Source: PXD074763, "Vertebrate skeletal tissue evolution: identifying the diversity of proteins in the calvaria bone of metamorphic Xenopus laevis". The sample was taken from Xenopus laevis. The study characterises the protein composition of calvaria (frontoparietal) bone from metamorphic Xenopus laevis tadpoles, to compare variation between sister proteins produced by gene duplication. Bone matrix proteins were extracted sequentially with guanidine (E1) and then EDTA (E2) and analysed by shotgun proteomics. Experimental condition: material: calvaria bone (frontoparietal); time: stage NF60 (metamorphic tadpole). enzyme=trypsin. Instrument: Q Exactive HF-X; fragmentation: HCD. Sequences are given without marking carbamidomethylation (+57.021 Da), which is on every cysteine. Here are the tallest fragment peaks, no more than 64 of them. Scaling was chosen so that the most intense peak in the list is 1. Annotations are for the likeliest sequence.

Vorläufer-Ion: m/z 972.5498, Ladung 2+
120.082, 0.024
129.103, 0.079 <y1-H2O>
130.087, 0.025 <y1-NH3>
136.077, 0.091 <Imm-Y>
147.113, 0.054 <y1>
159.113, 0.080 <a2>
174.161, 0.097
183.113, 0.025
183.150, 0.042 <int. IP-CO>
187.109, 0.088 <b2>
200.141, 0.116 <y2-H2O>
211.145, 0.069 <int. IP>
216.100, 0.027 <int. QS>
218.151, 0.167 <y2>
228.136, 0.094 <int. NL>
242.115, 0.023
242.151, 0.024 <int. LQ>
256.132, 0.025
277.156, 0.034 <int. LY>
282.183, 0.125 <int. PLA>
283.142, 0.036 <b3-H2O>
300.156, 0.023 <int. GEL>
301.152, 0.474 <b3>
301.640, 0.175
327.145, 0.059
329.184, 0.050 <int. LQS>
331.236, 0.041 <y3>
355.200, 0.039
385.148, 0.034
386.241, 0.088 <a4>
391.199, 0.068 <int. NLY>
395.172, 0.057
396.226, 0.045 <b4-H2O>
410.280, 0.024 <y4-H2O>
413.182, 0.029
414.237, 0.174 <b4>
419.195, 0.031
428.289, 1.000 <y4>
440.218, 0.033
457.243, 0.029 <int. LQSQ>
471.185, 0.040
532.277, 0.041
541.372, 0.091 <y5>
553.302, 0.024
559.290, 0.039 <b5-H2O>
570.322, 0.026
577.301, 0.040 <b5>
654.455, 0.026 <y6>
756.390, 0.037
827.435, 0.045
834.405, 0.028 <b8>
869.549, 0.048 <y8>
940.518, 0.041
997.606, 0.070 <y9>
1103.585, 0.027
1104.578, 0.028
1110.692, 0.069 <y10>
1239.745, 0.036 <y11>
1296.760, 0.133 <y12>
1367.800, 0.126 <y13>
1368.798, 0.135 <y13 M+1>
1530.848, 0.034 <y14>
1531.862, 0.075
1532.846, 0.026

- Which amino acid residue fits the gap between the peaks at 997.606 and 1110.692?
  The gap amounts to 113.086; the matching residue is leucine or isoleucine (L/I) at residue mass 113.084.

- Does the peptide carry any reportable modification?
  No, none to report.

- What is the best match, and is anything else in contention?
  {"SVNLYAGELQSQLIPLAK": 0.90}

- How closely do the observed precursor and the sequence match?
  Calculated m/z 972.5437 implies an error of +6.3 ppm.

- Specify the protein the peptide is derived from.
  Apolipoprotein A-IV (apoa4.L, Q5XHD2), residues 68 to 85; it is shared, with other genes numbering 1.